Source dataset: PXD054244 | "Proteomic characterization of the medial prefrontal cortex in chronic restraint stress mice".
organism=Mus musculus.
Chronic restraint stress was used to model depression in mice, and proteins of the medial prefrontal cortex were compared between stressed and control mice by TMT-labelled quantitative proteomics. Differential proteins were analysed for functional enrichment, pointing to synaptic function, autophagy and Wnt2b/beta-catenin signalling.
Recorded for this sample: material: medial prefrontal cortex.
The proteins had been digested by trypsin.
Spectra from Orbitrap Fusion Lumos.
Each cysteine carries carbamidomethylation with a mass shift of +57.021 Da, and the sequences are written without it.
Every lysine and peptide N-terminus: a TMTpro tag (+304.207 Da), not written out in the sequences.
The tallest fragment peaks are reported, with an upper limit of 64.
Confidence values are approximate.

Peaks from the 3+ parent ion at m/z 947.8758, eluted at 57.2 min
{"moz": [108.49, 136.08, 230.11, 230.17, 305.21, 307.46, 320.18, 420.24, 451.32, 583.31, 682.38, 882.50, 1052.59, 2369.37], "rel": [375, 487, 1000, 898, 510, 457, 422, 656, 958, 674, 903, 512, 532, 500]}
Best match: DYVSLSTILSWKEEMK
Estimated probability: 0.90
PTMs: only the fixed ones
Share of listed intensity explained: 53%
Bond coverage: 5 of 15
Protein match: ADP-ribose glycohydrolase MACROD2 (Macrod2, Q3UYG8)
Position in protein: 33-48
Species: Mus musculus
Neutral mass: 2840.606 Da
Order not fixed by the main ion series: S4-L5, S6-M15
Fragment ions:
451.32  y1
420.24  b1
583.31  b2
682.38  b3
882.50  b5
136.08  imm(Y)
305.21  whole tag